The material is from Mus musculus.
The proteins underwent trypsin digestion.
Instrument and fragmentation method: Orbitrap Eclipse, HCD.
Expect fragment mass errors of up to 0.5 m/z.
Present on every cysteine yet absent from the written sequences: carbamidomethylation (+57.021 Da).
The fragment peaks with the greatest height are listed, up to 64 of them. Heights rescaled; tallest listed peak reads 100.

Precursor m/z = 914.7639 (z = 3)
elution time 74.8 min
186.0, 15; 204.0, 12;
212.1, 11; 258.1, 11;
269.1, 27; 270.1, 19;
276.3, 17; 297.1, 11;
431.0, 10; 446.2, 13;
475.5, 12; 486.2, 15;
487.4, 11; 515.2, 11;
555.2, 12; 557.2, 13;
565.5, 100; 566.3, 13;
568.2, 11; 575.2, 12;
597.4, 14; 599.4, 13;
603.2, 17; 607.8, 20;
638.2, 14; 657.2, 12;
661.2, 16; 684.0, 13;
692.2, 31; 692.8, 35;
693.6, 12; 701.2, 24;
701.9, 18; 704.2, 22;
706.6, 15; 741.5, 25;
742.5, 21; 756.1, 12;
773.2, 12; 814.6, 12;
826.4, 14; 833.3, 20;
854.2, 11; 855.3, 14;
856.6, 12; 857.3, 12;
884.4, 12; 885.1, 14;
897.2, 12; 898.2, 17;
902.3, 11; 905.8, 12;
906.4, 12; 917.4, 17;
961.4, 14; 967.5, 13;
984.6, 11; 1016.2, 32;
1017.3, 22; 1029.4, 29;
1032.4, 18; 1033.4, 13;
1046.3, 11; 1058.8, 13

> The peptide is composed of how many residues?
25 residues.

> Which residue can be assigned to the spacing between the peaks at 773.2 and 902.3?
The peaks are 129.1 apart, matching glutamate (E) with residue mass 129.0.

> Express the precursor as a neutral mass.
Neutral mass = 3 × (m/z − 1.00728) = 2741.270 Da.

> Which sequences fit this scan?
VAWEDGDENVGQTVIPAQEEEGIEK (confidence 99%)

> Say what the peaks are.
446.2 y4, 575.2 y5, 704.2 y6, 833.3 y7, 961.4 y8, 1032.4 y9, 565.5 y10(2+), 814.6 y15(2+), 486.2 b4, 773.2 b7, 902.3 b8, 1016.2 b9, 701.2 b13(2+), 258.1 y2-H2O, 692.8 b13-H2O(2+), 1017.3 b9 M+1, 1033.4 y9 M+1

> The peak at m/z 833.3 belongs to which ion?
The signal at m/z 833.3 corresponds to y7, namely the last 7 residues (EEEGIEK), charge 1+.

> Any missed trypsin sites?
It has none.

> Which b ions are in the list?
b4, b7, b8, b9 and b13.